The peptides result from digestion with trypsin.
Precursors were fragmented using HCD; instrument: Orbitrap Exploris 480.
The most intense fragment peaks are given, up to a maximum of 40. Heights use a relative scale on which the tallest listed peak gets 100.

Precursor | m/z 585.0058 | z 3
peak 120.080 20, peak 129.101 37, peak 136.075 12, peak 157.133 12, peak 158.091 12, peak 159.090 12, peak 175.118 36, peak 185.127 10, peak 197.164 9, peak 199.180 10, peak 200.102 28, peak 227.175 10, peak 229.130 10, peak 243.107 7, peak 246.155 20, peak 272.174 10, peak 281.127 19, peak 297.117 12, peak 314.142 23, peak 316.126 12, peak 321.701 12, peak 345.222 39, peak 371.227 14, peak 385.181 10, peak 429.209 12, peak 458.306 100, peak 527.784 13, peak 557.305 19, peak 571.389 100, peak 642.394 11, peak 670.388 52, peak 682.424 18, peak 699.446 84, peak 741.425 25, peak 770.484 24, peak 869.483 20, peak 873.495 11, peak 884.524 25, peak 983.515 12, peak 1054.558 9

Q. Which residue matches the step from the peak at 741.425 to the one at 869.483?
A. Gap 128.058: glutamine (Q), residue mass 128.059.

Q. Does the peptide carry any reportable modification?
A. No modifications to list.

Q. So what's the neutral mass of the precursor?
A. By the relation M = (m/z − 1.00728) × 3, M is 1751.996 Da.

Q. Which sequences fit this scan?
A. KIEWIAQNAQILVAR, 99%

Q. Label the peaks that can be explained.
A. int. IA-28 (157.133), y1-17 (158.091), imm W (159.090), y1 (175.118), int. IA (185.127), int. IL-28 (199.180), int. AQ (200.102), int. IL (227.175), y2-17 (229.130), int. QN (243.107), y2 (246.155), int. AQN (314.142), int. EW (316.126), y3 (345.222), b3 (371.227), int. AQNA (385.181), int. IEW (429.209), y4 (458.306), b9^2+ (527.784), b4 (557.305), y5 (571.389), a5 (642.394), b5 (670.388), y6-17 (682.424), y6 (699.446), b6 (741.425), y7 (770.484), b7 (869.483), y8 (884.524), b9 (1054.558)